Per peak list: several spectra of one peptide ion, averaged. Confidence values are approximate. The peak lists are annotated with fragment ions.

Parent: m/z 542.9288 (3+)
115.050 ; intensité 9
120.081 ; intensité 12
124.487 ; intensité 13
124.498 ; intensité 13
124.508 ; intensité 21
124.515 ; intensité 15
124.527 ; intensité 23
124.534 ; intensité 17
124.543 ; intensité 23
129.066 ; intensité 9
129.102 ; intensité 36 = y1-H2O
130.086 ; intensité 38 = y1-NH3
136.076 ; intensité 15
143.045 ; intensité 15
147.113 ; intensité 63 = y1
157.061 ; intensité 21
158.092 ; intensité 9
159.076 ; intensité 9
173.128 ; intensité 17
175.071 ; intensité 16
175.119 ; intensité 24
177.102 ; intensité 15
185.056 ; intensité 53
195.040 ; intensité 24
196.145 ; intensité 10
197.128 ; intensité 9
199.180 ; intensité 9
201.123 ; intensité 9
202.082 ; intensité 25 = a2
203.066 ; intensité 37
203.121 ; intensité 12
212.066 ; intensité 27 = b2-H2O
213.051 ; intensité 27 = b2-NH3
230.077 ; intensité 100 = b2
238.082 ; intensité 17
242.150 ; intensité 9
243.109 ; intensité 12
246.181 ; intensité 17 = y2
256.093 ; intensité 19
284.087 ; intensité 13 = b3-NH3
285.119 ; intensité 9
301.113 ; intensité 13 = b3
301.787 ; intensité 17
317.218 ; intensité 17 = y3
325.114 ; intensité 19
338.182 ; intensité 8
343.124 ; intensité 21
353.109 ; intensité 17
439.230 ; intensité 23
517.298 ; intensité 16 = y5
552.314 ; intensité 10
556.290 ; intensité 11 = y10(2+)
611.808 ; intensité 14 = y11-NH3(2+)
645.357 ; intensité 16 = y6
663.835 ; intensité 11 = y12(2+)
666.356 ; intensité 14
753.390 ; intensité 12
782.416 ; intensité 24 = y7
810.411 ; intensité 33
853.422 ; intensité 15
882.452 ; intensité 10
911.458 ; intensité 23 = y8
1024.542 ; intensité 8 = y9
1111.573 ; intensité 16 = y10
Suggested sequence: DNASQSIEHQAEAVK
Match confidence: 0.99
Could also be: none
PTMs: none
Explained intensity: 42%
Cleavages seen: 11 of 14
Taxon: Escherichia coli

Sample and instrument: Material from Escherichia coli was analysed. The experiment used HCD for fragmentation.